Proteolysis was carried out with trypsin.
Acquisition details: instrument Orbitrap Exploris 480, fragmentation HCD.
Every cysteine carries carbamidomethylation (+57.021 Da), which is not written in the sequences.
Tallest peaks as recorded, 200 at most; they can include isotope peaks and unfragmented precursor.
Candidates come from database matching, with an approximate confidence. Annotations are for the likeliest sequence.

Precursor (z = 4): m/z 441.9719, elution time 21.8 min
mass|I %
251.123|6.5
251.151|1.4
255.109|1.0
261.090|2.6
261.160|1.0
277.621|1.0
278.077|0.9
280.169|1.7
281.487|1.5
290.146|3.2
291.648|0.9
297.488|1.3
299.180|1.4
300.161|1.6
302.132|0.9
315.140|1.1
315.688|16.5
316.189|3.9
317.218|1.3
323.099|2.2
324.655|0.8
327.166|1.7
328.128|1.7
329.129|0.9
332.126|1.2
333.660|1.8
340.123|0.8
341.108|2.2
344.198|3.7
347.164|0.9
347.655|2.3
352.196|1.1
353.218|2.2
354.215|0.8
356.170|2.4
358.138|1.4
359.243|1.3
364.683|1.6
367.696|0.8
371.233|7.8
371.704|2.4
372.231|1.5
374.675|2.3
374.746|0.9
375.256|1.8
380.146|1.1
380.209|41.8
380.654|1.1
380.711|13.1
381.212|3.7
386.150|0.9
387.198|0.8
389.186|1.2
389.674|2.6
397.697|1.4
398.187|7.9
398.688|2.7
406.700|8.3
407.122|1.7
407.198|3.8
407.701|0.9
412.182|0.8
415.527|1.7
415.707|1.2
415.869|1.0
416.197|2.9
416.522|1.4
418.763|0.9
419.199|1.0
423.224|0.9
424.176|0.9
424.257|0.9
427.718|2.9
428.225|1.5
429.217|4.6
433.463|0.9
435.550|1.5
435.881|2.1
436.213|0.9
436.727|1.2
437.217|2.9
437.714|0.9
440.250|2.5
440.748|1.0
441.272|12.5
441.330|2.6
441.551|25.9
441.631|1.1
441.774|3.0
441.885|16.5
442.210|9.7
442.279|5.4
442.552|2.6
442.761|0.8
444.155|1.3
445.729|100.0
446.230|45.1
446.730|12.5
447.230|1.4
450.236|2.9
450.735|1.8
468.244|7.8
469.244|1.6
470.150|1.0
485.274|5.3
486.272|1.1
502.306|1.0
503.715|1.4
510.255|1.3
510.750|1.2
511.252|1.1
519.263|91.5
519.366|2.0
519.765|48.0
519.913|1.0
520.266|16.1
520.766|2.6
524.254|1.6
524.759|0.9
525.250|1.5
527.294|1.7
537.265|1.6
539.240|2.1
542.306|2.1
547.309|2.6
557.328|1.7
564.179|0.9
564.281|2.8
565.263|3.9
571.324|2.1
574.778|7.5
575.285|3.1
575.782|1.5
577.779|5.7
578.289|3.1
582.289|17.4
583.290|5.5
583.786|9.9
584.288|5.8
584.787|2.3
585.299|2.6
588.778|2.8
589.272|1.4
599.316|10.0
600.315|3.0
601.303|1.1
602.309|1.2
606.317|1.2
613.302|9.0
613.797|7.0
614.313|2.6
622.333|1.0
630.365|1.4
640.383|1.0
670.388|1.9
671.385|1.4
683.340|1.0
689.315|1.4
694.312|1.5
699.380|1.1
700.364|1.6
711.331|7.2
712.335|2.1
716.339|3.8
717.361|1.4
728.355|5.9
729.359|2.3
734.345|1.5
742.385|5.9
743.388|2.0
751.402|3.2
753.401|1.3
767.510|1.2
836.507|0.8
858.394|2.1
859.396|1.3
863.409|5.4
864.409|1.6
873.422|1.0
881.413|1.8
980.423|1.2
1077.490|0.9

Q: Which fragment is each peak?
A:
261.09,int. ME
280.17,y4++
290.15,y2
291.65,b5-NH3++
297.49,y7+++
300.16,b5++
315.69,y5++
316.19,y5++ iso1
332.13,int. MEA
340.12,int. ENN-H2O
353.22,b3-H2O
356.17,b6-NH3++
358.14,int. ENN
364.68,b6++
371.23,b3
380.21,y6++
380.71,y6++ iso1
381.21,y6++ iso2
429.22,y3-NH3
436.73,y7-H2O++
437.22,y7-NH3++
445.73,y7++
446.23,y7++ iso1
446.73,y7++ iso2
447.23,y7++ iso3
468.24,b4-NH3
469.24,b4-NH3 iso1
485.27,b4
486.27,b4 iso1
510.26,y8-H2O++
510.75,y8-NH3++
511.25,y8-NH3++ iso1
519.26,y8++
519.77,y8++ iso1
520.27,y8++ iso2
520.77,y8++ iso3
542.31,y4-NH3
571.32,a5
574.78,y9-H2O++
575.29,y9-H2O++ iso1
575.78,y9-H2O++ iso2
582.29,b5-NH3
583.29,b5-NH3 iso1
583.79,y9++
584.29,y9++ iso1
584.79,y9++ iso2
599.32,b5
600.32,b5 iso1
630.37,y5
689.32,y11-NH3++
700.36,a6
711.33,b6-NH3
712.34,b6-NH3 iso1
728.36,b6
729.36,b6 iso1
742.39,y6-NH3
743.39,y6-NH3 iso1
858.39,b7-NH3
859.40,b7-NH3 iso1
873.42,y7-NH3

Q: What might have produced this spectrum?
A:
- KLENNEFMEALRDR (confidence 99%)

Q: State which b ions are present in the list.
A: b3, b4, b5 and b6.